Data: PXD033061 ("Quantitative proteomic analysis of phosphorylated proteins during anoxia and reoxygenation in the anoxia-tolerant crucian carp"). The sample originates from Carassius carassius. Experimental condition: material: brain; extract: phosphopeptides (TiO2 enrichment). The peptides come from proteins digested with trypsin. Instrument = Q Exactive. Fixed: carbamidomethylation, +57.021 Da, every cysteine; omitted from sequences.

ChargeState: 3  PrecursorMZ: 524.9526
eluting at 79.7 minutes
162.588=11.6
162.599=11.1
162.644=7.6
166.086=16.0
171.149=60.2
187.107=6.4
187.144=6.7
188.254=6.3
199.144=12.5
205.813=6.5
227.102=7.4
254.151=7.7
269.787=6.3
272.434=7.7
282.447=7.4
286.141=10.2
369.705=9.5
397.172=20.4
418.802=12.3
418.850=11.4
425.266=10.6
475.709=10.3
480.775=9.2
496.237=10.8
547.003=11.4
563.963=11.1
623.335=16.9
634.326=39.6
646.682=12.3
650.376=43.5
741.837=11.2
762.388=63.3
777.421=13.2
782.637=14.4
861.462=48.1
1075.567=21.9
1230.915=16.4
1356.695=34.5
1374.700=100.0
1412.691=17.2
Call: VVEGIDVVQAMERK [0.99]
Molecular formula: C67H117N19O22S; Monoisotopic mass: 1571.8341 Da; Share of listed intensity explained: 55%; Bond coverage: 7 of 13; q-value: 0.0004; Protein: Peptidyl-prolyl cis-trans isomerase (ppia, A7M8X9); Residues: 97-110
Fragment matches: 171.149 -> a2, 199.144 -> b2, 286.141 -> VEG internal, 480.775 -> y8²⁺, 623.335 -> y11²⁺, 634.326 -> y5, 762.388 -> y6, 861.462 -> y7, 1075.567 -> y9, 1356.695 -> y12-H2O, 1374.700 -> y12